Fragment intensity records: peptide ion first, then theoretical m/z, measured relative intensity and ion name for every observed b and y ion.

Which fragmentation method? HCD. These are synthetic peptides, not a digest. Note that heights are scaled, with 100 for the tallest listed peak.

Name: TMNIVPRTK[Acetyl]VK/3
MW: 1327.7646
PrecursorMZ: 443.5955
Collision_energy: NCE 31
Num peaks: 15
147.113 17 y1
233.095 13 b2
246.181 5 y2
347.138 2 b3
385.748 28 y6²⁺
435.282 43 y7²⁺
491.824 23 y8²⁺
517.334 1 y4
548.846 89 y9²⁺
614.366 20 y10²⁺
673.436 2 y5
770.488 100 y6
869.557 46 y7
982.641 4 y8
1096.684 1 y9

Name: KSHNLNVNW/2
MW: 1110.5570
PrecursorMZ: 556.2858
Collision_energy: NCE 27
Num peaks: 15
205.097 61 y1
216.134 3 b2
319.140 55 y2
347.685 11 b6²⁺
353.193 12 b3
397.219 26 b7²⁺
418.208 9 y3
454.241 64 b8²⁺
467.236 8 b4
580.320 17 b5
694.363 21 b6
759.378 5 y6
793.432 100 b7
896.437 4 y7
907.474 70 b8

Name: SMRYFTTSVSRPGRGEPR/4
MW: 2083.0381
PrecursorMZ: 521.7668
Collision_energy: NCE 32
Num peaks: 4
272.172 100 y2
516.274 11 y14³⁺
570.629 22 y15³⁺
604.965 100 b16³⁺

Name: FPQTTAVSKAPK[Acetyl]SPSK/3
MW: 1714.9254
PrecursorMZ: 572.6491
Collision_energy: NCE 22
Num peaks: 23
245.128 21 b2
343.198 23 y6²⁺
373.187 5 b3
378.716 41 y7²⁺
442.764 8 y8²⁺
474.235 3 b4
480.761 8 b9²⁺
486.280 15 y9²⁺
516.280 51 b10²⁺
535.814 5 y10²⁺
571.332 10 y11²⁺
621.856 18 y12²⁺
646.320 5 b6
672.380 41 y13²⁺
685.388 69 y6
736.409 100 y14²⁺
745.388 13 b7
756.425 23 y7
784.936 38 y15²⁺
785.417 21 b15²⁺
832.420 10 b8
960.515 13 b9
1031.552 5 b10

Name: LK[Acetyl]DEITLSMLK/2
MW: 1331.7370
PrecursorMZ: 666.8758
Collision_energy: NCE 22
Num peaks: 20
147.113 5 y1
260.197 5 y2
284.197 63 b2
391.237 4 y3
399.224 13 b3
478.269 11 y4
528.266 10 b4
591.353 6 y5
610.334 26 y10²⁺
641.350 9 b5
692.401 22 y6
742.398 3 b6
805.485 11 y7
855.482 3 b7
934.528 12 y8
942.514 2 b8
1049.555 100 y9
1073.555 2 b9
1186.639 3 b10
1219.660 4 y10